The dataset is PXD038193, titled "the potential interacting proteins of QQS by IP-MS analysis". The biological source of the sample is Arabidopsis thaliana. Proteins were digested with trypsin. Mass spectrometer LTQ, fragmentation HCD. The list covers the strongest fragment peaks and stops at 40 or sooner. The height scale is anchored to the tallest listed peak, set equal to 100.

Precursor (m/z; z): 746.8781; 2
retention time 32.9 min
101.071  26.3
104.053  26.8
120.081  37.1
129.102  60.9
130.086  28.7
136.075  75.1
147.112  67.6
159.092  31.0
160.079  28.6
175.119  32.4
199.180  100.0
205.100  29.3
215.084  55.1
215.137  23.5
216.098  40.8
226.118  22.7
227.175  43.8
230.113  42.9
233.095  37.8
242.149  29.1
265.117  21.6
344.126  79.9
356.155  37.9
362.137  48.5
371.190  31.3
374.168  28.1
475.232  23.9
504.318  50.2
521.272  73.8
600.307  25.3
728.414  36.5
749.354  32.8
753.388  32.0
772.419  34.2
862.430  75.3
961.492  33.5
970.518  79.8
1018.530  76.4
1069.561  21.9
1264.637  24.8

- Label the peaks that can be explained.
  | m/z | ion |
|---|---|
| 104.053 | Imm-M |
| 129.102 | y1-H2O |
| 130.086 | y1-NH3 |
| 136.075 | Imm-Y |
| 147.112 | y1 |
| 205.100 | a2 |
| 215.084 | b2-H2O |
| 233.095 | b2 |
| 344.126 | b3-H2O |
| 362.137 | b3 |
| 521.272 | y4 |
| 749.354 | y6 |
| 862.430 | y7 |
| 1018.530 | y9 |

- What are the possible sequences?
  MTELGVLNNPNYK (99%)

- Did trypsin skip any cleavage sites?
  Zero missed sites.